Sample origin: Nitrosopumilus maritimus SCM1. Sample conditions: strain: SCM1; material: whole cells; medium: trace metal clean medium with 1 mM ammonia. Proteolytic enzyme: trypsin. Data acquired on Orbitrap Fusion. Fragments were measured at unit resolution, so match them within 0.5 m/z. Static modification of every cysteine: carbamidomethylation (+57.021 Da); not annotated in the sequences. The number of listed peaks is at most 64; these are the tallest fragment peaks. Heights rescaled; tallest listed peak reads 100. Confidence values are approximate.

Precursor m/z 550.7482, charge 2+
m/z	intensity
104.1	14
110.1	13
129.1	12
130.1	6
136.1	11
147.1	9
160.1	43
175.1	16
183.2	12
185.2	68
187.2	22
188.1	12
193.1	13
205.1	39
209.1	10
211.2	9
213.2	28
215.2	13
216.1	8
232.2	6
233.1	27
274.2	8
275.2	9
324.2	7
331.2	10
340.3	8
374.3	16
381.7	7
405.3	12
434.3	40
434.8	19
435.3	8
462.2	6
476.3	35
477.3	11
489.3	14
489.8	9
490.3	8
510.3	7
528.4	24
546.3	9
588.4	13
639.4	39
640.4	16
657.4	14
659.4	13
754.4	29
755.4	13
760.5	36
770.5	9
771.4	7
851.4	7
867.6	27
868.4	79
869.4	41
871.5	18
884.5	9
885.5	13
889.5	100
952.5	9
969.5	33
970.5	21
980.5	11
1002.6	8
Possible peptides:
  MTNDYAMVR - 99%
Chemical formula: C45H73N13O15S2
Precursor error: +2.5 ppm
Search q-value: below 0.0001
Taxon: Nitrosopumilus maritimus
Measured neutral mass: 1099.482 Da
Residues the ladder does not order: none
Identified fragments: 136.1 (imm Y); 175.1 (y(1)); 205.1 (a(2)); 215.2 (b(2)-H2O); 233.1 (b(2)); 274.2 (y(2)); 405.3 (y(3)); 434.8 (y(7)++); 462.2 (b(4)); 476.3 (y(4)); 477.3 (y(4) isotope); 639.4 (y(5)); 640.4 (y(5) isotope); 754.4 (y(6)); 755.4 (y(6) isotope); 851.4 (y(7)-NH3); 868.4 (y(7)); 869.4 (y(7) isotope); 952.5 (y(8)-NH3); 969.5 (y(8)); 970.5 (y(8) isotope)